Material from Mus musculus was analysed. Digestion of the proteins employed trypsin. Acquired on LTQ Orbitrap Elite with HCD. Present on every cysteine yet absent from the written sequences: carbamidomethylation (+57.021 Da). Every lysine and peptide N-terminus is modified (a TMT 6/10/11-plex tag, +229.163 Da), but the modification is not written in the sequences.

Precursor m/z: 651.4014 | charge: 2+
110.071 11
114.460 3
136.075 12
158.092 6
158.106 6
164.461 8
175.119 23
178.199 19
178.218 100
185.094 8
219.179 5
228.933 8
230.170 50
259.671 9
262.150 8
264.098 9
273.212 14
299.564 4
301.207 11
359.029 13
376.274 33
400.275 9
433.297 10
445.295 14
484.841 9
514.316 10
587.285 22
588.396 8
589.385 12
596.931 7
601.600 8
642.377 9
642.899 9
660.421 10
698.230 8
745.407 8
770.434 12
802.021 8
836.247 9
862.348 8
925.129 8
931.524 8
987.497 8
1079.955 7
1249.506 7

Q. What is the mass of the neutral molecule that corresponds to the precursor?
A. M = (m/z − 1.00728) × 2 = 1300.788 Da.

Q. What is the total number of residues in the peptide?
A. The peptide is 9 residues long.

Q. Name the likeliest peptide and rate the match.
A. AVNQAGVGK
Estimated confidence: almost certain, 99%

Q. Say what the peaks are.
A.
| m/z | ion |
|---|---|
| 376.274 | y1 |
| 433.297 | y2 |
| 589.385 | y4 |
| 660.421 | y5 |
| 301.207 | b1 |
| 400.275 | b2 |
| 514.316 | b3 |
| 642.377 | b4 |
| 770.434 | b6 |
| 273.212 | a1 |
| 230.170 | intact tag |

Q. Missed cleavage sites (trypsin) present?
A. Missed cleavages: none.